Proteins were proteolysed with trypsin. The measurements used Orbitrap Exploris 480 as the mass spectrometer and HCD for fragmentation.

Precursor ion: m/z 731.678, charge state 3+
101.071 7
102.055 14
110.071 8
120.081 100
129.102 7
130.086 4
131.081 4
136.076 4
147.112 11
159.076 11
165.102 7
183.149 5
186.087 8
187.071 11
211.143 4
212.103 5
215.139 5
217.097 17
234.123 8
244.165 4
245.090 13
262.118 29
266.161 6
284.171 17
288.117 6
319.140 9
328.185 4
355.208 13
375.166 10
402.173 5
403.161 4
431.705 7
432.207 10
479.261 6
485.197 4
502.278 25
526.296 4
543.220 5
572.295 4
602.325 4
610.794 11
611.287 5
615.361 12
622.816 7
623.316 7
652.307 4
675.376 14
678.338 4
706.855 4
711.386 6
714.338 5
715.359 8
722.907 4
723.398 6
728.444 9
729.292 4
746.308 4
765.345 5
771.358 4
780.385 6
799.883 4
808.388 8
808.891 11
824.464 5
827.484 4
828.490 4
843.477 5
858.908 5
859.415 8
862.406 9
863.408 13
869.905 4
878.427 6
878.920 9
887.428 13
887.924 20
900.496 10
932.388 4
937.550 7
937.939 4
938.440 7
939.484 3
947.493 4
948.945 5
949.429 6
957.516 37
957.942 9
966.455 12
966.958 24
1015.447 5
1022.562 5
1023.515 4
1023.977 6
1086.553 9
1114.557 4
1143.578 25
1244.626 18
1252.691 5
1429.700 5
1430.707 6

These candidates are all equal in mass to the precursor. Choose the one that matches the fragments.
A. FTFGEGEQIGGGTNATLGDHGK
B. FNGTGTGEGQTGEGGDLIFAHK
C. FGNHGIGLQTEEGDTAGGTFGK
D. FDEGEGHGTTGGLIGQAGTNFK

Candidate B: FNGTGTGEGQTGEGGDLIFAHK.

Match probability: 99%
Fragment matches: imm(Q) 101.071 | imm(E) 102.055 | imm(H) 110.071 | imm(F) 120.081 | y1-H2O 129.102 | y1-NH3 130.086 | internal GT-CO 131.081 | y1 147.112 | internal GT 159.076 | internal GQ 186.087 | internal GE 187.071 | a2 234.123 | b2-NH3 245.090 | b2 262.118 | y2-H2O 266.161 | y2 284.171 | internal TGE 288.117 | b3 319.140 | y3 355.208 | b4-H2O 402.173 | b4-NH3 403.161 | y9 2+ 479.261 | y4 502.278 | y11 2+ 572.295 | y5 615.361 | y12 2+ 622.816 | y12 2+ isotope 623.316 | y13-NH3 2+ 678.338 | y14 2+ 715.359 | y6 728.444 | b8-H2O 746.308 | y15-NH3 2+ 771.358 | y16-NH3 2+ 799.883 | y16 2+ 808.388 | y16 2+ isotope 808.891 | y7 843.477 | y17 2+ 858.908 | y17 2+ isotope 859.415 | y18-H2O 2+ 878.427 | y18 2+ 887.428 | y18 2+ isotope 887.924 | y8 900.496 | y19 2+ 937.939 | y19 2+ isotope 938.440 | y9 957.516 | y20-NH3 2+ 957.942 | y20 2+ 966.455 | y20 2+ isotope 966.958 | b21-NH3 2+ 1015.447 | y10 1086.553 | y11 1143.578 | y12 1244.626 | y14 1429.700 | y14 isotope 1430.707